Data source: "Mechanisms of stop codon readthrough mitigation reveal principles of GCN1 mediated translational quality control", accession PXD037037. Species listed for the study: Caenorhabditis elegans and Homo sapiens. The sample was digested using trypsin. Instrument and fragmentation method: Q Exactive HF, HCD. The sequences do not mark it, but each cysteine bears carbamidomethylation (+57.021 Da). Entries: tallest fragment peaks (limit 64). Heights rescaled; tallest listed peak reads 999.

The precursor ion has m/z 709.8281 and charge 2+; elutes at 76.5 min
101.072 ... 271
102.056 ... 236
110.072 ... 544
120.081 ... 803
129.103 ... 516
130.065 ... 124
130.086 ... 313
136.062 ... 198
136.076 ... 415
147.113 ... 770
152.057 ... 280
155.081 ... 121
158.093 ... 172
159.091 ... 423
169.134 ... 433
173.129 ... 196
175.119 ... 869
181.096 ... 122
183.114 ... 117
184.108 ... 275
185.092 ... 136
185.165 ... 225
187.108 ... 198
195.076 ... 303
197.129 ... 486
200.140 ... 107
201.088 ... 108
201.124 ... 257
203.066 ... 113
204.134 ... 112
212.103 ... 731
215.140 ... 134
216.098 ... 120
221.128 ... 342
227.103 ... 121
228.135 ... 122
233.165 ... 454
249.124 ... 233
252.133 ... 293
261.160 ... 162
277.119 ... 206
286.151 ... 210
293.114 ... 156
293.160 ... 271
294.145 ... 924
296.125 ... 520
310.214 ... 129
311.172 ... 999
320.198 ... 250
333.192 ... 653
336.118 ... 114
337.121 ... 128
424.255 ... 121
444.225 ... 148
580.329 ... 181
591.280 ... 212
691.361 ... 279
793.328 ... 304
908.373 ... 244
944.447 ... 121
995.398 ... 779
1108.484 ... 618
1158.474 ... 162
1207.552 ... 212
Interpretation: NPVLSDSDEEWK - 0.99
PTMs: none
Precursor error: +3.9 ppm
Backbone bonds with an ion: 8 of 11
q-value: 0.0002
Source protein: TraB domain-containing protein (CELE_F38A5.2, H2KZA2)
Protein positions: 139-150
Observed mass: 1417.642 Da
Peaks accounted for: b3 (311.17), b3-NH3 (294.15), y8 (995.40), y1 (147.11), b2 (212.10), y2 (333.19), y9 (1108.48), y1-H2O (129.10), int PV (197.13), int PV-CO (169.13), immonium W (159.09), y1-NH3 (130.09), y6 (793.33), b2-NH3 (195.08), a2 (184.11), b3-H2O (293.16), int LS (201.12), y7 (908.37), immonium E (102.06), y4 (591.28), y10 (1207.55), int LS-CO (173.13), y3-H2O (444.23), int PVL (310.21), b4 (424.26), int LS-H2O (183.11), int SD (203.07)